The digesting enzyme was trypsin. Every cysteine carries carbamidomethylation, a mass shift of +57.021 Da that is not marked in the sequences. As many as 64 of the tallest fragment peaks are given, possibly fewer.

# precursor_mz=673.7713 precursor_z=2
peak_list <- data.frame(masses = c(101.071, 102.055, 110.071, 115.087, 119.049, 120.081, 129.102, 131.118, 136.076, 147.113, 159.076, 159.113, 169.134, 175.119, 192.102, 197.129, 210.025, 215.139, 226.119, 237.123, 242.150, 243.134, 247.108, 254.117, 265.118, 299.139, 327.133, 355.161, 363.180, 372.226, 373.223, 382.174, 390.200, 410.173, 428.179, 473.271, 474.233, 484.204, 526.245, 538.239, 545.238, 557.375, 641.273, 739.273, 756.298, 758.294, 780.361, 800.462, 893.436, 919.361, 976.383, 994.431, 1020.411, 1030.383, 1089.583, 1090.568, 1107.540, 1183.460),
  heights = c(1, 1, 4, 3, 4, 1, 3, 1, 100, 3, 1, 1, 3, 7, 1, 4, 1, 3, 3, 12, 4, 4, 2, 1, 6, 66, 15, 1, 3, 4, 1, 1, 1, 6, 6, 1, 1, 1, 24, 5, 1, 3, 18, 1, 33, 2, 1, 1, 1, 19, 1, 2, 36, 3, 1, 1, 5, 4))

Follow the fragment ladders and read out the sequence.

Precursor m/z 673.7713, charge 2+, neutral mass 1345.528 Da.

Reading the y ions from the C-terminus, with water plus a proton (19.018) as the start:
y1 175.119: +156.101 = R
y3 363.180: +188.061 = a gap that fits G + M, or S + T (order open)
y4 526.245: +163.065 = Y
y5 641.273: +115.028 = D
y6 756.298: +115.025 = D
y7 919.361: +163.063 = Y
y8 1020.411: +101.050 = T
Taking the last y ion from MH+ leaves 326.12 = a gap consistent with Y + Y

Reading from the N-terminal end, the b series starts at a proton (1.007):
b2 327.133: +326.126 = a gap consistent with Y + Y
b3 428.179: +101.046 = T

Together the steps give [326.126]TYDDY[188.061]R, with each open stretch written as its mass.

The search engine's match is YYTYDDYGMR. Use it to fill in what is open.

Gap 326.126 -> YY (326.127)
Gap 188.061 -> GM (188.062)
Its calculated mass is 1345.529 Da, and the precursor gives 1345.528.

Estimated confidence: 99%
Peak assignments: 175.119 = y1 +R; 363.180 = y3 +GM; 526.245 = y4 +Y; 641.273 = y5 +D; 756.298 = y6 +D; 919.361 = y7 +Y; 1020.411 = y8 +T; 327.133 = b2 +YY; 428.179 = b3 +T; 739.273 = y6-NH3; 410.173 = b3-H2O; 299.139 = a2; 237.123 = internal YT-CO; 247.108 = internal YT-H2O; 265.118 = internal YT; 136.076 = imm Y